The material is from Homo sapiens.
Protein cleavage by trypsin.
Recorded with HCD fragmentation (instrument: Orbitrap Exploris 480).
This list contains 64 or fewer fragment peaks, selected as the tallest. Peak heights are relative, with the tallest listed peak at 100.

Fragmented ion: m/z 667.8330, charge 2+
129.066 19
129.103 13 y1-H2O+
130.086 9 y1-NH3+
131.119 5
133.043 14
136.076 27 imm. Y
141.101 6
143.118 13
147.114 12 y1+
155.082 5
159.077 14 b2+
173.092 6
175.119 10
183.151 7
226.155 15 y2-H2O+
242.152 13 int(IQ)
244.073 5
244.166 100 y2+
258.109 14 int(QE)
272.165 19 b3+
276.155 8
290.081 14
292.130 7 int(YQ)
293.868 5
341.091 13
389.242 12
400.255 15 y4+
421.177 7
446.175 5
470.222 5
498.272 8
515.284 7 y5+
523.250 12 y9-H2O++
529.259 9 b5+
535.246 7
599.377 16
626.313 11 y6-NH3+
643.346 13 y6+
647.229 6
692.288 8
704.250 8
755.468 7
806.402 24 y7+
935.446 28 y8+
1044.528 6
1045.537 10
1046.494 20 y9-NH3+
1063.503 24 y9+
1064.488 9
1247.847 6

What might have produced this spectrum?
TGIQEYQDGVPK
Estimated confidence: 99%

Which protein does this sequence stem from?
Carboxypeptidase Q (CPQ, Q9Y646), residues 217 to 228.